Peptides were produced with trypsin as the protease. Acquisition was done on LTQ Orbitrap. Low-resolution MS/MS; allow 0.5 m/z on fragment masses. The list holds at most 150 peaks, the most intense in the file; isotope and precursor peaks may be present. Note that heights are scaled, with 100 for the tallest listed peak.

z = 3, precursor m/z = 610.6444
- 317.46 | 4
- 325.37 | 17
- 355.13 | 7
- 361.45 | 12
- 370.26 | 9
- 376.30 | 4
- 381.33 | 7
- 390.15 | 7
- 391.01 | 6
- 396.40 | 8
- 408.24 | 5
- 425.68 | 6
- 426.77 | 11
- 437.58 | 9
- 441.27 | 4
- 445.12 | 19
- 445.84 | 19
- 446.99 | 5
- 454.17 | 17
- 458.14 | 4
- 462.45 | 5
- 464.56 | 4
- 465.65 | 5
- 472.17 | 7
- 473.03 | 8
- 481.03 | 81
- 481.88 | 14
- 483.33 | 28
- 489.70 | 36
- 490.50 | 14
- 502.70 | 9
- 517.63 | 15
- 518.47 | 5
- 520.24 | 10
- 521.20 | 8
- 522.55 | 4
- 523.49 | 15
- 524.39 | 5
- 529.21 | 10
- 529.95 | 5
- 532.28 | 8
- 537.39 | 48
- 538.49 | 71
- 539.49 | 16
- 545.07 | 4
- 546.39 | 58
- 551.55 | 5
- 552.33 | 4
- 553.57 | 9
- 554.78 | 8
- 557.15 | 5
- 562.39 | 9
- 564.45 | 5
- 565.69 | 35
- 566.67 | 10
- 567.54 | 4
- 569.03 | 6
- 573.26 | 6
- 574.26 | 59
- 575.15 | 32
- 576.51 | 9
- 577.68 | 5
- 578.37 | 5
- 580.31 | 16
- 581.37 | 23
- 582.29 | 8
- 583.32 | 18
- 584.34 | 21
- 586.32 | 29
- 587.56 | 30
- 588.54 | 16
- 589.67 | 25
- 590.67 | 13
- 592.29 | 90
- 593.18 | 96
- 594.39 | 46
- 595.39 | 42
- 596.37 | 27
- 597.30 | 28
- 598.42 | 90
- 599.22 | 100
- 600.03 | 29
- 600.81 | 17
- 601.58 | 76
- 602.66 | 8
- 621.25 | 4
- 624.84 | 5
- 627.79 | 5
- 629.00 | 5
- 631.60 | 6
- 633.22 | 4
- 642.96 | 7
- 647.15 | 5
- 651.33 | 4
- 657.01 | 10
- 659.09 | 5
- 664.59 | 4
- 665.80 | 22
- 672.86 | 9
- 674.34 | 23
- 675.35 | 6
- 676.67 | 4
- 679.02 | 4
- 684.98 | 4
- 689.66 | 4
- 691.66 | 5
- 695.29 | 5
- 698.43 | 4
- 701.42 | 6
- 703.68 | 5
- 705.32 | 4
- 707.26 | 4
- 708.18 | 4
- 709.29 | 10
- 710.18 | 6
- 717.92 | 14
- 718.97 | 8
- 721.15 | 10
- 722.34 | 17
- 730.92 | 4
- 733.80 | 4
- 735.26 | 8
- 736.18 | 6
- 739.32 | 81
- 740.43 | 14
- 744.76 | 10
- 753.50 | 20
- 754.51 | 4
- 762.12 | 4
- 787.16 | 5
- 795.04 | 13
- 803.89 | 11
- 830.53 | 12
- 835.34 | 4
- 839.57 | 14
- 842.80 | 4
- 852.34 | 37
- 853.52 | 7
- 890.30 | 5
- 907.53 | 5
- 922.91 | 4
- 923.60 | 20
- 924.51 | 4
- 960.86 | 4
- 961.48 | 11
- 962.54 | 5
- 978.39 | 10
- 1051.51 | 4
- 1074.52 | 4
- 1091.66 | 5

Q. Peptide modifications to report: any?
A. Yes, report a heavy SILAC label on K16.

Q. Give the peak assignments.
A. 426.77 [y8++], 483.33 [y5], 489.70 [b8++], 537.39 [b9-H2O++], 546.39 [b9++], 651.33 [b5], 674.34 [b11++], 717.92 [b12++], 722.34 [y7-NH3], 739.32 [y7], 740.43 [y7 isotope], 753.50 [b13++], 803.89 [b14++], 839.57 [b15++], 852.34 [y8], 853.52 [y8 isotope], 923.60 [y9], 924.51 [y9 isotope], 978.39 [b8], 1051.51 [y10]

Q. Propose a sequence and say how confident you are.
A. QQHQEQQALQQSATAK[+6.0201] (0.99)